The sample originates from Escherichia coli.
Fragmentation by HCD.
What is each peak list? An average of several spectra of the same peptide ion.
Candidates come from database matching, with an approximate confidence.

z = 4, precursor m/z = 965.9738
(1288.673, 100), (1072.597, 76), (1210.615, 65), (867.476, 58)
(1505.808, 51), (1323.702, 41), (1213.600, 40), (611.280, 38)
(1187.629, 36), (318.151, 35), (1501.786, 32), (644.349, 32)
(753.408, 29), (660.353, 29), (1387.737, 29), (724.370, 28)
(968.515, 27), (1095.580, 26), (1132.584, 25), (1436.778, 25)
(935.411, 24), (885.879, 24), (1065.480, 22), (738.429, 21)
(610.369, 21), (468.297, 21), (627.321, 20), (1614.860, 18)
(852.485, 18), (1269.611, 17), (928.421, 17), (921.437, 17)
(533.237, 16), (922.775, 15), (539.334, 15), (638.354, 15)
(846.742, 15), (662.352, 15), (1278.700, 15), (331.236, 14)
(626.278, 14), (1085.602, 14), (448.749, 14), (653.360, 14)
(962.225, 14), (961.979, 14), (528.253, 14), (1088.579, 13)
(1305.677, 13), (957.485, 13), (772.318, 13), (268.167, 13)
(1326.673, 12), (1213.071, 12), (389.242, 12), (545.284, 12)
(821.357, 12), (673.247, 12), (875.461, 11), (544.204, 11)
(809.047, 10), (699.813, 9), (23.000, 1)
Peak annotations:
y3	331.236
y4	468.297
b10^2	533.237
y5	539.334
b5	544.204
y6	610.369
b11^2	626.278
y12^2	662.352
b6	673.247
b12^2	699.813
y7	738.429
b7	772.318
b21^3	809.047
b14^2	821.357
b22^3	846.742
y8	867.476
b15^2	885.879
b24^3	922.775
b16^2	935.411
b10	1065.480
y10	1095.580
y11	1210.615
b21^2	1213.071
b22^2	1269.611
y23^2	1305.677
y12	1323.702
y13	1436.778
ID: MSMGHEVVGHWFNEEVKENLALLDEVEQAAHALK
Reliability: 0.99
Also possible: none
PTMs: none | Elemental formula: C170H262N46O53S2 | Calculated mass: 3859.8662 Da | Protein: UPF0231 protein YacL (yacL, P0A8E5) | Protein positions: 17-50 | Species: Escherichia coli